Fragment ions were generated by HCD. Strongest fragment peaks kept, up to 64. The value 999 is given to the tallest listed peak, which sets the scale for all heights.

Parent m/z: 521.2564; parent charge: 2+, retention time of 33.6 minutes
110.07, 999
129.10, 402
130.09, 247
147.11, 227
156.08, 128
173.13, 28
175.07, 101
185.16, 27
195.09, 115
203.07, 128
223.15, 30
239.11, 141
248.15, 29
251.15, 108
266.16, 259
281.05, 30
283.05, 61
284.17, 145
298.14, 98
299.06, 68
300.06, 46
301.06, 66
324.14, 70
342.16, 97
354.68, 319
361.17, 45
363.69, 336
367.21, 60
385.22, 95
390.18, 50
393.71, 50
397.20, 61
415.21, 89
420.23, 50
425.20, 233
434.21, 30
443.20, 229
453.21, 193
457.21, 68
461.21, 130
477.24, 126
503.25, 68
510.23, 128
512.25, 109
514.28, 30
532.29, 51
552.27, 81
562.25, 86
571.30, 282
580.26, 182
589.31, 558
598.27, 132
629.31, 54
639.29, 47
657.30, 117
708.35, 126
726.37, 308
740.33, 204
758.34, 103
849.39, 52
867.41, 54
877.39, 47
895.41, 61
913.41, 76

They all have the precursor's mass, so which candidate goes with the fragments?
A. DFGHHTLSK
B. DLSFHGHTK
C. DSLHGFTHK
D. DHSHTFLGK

C. Matched ions (b and y): 2 for A, 6 for B, 14 for C and 2 for D.

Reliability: 0.99
Fragment matches: 147.11 y1; 284.17 y2; 385.22 y3; 532.29 y4; 589.31 y5; 726.37 y6; 363.69 y6 2+; 420.23 y7 2+; 203.07 b2; 453.21 b4; 510.23 b5; 657.30 b6; 758.34 b7; 895.41 b8; 129.10 y1-H2O; 130.09 y1-NH3; 266.16 y2-H2O; 367.21 y3-H2O; 514.28 y4-H2O; 571.30 y5-H2O; 708.35 y6-H2O; 354.68 y6-H2O 2+; 298.14 b3-H2O; 639.29 b6-H2O; 740.33 b7-H2O; 877.39 b8-H2O; 175.07 a2; 629.31 a6; 867.41 a8; 512.25 p-H2O 2+; 195.09 internal HG; 223.15 internal LH-CO; 239.11 internal TH; 251.15 internal LH; 342.16 internal HGF; 443.20 internal HGFT; 110.07 immonium H